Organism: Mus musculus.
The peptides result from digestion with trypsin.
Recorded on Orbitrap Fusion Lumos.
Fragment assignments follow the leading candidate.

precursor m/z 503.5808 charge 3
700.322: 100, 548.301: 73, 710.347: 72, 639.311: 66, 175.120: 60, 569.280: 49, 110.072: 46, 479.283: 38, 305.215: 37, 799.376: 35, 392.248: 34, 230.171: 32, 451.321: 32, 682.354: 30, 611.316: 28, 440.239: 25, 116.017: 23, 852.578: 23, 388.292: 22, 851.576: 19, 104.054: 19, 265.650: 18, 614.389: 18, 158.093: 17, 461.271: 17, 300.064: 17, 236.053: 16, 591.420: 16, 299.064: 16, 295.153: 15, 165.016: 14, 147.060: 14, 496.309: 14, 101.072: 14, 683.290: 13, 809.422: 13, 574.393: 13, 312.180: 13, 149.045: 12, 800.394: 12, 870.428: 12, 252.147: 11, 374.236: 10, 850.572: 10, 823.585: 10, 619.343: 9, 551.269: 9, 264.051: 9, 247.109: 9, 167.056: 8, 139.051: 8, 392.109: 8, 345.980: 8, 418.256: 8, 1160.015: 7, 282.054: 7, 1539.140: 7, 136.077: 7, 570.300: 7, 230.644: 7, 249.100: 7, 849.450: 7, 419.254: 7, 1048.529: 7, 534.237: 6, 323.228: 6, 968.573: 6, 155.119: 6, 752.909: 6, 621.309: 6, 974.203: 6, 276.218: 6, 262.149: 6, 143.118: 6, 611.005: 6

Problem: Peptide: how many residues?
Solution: 10 amino acid residues.

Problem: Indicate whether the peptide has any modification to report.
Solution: Modified: yes (a TMTpro tag on the N-terminus and carbamidomethylation on C3).

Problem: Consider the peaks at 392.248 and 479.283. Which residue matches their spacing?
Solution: The step is 87.035; serine (S) has residue mass 87.032 and matches it.

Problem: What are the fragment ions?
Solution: 175.120 is y1 +R; 312.180 is y2 +H; 440.239 is y3 +Q; 569.280 is y4 +E; 700.322 is y5 +M; 870.428 is y7 +AV; 392.248 is b1 +(+304.21)-S; 479.283 is b2 +S; 639.311 is b3 +C(+57.02); 710.347 is b4 +A; 809.422 is b5 +V; 158.093 is y1-NH3; 295.153 is y2-NH3; 551.269 is y4-H2O; 683.290 is y5-NH3; 461.271 is b2-H2O; 621.309 is b3-H2O; 611.316 is a3; 682.354 is a4; 101.072 is immonium Q; 104.054 is immonium M; 110.072 is immonium H; 305.215 is intact tag

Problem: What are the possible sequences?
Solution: (+304.21)-SSC(+57.02)AVMEQHR
How sure: 99%

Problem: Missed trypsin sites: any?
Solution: Zero.

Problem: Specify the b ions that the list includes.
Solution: b1, b2, b3, b4 and b5.

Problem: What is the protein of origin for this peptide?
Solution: Integrin beta-8 (Itgb8, Q0VBD0), residues 658 to 667.

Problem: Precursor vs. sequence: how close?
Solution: m/z (calc) = 503.5805; error = +0.6 ppm.